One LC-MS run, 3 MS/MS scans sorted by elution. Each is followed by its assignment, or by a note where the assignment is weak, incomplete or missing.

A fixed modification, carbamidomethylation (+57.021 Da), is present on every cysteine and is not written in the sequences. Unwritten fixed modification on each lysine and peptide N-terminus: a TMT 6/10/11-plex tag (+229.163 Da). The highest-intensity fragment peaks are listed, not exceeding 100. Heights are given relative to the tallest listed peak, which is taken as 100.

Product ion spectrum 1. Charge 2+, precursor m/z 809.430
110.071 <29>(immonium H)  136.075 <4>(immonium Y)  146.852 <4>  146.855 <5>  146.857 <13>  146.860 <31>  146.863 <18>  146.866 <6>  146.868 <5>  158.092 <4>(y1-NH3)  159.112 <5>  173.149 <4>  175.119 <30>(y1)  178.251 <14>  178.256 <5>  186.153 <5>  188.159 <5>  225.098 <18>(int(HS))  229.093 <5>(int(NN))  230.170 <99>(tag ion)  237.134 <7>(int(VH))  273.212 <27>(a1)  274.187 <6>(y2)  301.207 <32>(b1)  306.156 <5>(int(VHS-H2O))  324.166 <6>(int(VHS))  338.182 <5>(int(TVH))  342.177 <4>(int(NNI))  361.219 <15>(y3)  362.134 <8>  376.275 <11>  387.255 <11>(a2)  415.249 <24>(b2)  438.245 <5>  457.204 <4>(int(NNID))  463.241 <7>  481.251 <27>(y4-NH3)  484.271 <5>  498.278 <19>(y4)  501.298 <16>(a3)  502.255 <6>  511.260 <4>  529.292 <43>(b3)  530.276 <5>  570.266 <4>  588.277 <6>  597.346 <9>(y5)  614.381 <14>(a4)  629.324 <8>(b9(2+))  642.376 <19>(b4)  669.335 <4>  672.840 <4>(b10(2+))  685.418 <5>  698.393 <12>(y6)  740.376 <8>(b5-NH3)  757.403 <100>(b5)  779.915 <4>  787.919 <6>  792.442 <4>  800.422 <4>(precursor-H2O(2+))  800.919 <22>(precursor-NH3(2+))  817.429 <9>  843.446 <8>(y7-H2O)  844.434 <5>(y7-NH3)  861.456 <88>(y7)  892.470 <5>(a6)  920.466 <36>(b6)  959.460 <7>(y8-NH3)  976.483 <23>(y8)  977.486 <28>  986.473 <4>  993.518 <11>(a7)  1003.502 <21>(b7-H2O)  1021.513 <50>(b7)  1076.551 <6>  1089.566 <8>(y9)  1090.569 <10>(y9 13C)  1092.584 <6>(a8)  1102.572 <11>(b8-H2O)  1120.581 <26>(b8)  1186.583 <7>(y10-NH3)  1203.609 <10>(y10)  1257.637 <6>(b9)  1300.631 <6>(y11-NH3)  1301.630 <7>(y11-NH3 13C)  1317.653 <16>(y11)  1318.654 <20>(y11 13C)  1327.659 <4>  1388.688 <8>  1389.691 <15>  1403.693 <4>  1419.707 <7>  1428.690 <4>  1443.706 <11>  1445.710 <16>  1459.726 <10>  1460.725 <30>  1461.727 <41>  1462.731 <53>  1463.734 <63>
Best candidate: ANNIDYTVHSVR, 99%
Monoisotopic mass: 1616.8474 Da | Matched intensity: 66% | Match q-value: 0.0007 | Source protein: Tripeptidyl-peptidase 2 (TPP2, P29144) | Species: Homo sapiens

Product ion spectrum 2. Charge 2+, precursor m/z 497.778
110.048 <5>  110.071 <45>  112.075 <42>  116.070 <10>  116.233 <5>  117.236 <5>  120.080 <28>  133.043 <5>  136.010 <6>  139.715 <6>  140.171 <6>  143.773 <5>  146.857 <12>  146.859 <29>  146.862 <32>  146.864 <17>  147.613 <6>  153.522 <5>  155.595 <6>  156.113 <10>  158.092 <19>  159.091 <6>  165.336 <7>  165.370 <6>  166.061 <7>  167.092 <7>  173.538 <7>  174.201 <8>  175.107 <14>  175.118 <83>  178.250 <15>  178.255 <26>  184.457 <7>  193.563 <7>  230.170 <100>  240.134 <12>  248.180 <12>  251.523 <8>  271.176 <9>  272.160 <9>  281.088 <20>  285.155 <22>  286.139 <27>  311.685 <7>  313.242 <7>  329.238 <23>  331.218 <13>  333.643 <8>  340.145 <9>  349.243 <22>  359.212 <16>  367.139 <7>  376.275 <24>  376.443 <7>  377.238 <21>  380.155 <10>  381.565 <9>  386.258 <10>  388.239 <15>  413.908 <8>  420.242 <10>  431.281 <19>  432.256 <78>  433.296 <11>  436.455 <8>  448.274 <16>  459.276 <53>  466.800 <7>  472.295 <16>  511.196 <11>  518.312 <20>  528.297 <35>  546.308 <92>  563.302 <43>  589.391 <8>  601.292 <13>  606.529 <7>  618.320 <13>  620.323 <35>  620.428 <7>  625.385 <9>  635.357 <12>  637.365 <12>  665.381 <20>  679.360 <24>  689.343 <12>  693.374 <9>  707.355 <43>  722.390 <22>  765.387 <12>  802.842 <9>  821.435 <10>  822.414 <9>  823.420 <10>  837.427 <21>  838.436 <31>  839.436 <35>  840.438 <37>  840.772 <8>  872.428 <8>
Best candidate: none found

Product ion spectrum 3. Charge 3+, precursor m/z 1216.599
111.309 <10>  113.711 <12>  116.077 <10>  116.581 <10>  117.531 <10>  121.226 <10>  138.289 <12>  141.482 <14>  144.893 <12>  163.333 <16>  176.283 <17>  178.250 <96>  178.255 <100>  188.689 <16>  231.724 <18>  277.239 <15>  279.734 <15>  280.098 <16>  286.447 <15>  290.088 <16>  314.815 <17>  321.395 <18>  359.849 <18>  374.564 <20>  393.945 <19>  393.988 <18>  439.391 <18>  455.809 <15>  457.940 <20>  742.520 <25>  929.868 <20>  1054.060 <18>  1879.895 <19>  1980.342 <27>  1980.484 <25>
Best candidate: unknown

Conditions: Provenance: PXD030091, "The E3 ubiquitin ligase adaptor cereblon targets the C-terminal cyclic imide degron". Species in the dataset: Homo sapiens and Bos taurus. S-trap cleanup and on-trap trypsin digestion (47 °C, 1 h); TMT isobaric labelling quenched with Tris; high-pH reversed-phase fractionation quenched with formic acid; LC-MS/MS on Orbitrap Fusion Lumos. Experimental condition: strain: MM.1S; material: cultured cells; extract: tryptic peptides, high-pH reversed-phase fraction; fraction: 8. Digestion was done with trypsin. Fragmentation was carried out by HCD, with Orbitrap Fusion Lumos as the instrument.